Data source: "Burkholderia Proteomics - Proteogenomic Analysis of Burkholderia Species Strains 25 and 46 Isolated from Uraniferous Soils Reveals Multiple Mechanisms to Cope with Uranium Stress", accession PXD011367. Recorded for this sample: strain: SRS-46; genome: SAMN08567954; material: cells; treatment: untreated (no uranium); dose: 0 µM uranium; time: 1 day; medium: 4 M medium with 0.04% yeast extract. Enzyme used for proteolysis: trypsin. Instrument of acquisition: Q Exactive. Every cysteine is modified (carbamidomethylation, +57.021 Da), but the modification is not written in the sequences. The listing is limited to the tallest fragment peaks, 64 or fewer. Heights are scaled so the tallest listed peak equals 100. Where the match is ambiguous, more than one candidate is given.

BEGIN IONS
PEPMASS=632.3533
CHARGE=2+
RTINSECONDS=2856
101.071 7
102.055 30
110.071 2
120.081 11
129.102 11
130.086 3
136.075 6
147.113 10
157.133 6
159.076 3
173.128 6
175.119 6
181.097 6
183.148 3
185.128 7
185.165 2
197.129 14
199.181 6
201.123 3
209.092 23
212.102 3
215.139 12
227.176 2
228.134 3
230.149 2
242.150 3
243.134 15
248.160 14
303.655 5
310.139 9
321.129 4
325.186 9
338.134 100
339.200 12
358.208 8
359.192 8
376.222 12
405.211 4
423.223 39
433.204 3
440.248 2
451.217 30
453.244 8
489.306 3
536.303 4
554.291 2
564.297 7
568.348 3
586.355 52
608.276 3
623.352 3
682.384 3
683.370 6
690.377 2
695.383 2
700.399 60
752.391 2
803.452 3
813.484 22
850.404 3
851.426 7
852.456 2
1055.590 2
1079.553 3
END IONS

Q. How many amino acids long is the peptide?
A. Residues: 11.

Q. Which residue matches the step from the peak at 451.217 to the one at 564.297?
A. The gap comes to 113.080. The residue that fits is leucine or isoleucine (L/I), residue mass 113.084.

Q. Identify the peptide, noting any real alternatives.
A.
1. [-17.0265]-QPELINPLQTK | 0.99

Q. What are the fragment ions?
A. 101.071 [imm(Q)]; 102.055 [imm(E)]; 129.102 [y1-H2O]; 130.086 [y1-NH3]; 147.113 [y1]; 181.097 [a2]; 199.181 [internal LI-CO]; 209.092 [b2]; 212.102 [internal NP]; 215.139 [internal EL-CO]; 227.176 [internal LI]; 228.134 [internal IN]; 230.149 [y2-H2O]; 242.150 [internal LQ]; 243.134 [internal EL]; 248.160 [y2]; 310.139 [a3]; 325.186 [internal INP]; 338.134 [b3]; 339.200 [internal PLQ]; 358.208 [y3-H2O]; 359.192 [y3-NH3]; 376.222 [y3]; 423.223 [a4]; 433.204 [b4-H2O]; 440.248 [internal PLQT]; 451.217 [b4]; 453.244 [internal NPLQ]; 489.306 [y4]; 564.297 [b5]; 568.348 [y5-H2O]; 586.355 [y5]; 623.352 [precursor-H2O^2+]; 682.384 [y6-H2O]; 683.370 [y6-NH3]; 700.399 [y6]; 813.484 [y7]

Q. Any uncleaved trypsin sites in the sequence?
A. No missed sites.

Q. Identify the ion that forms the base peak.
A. m/z 338.134 represents b3, namely the first 3 residues (QPE), charge 1+.

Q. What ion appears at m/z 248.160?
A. The ion y2 gives the peak at m/z 248.160; it corresponds to the last 2 residues (TK), charge 1+.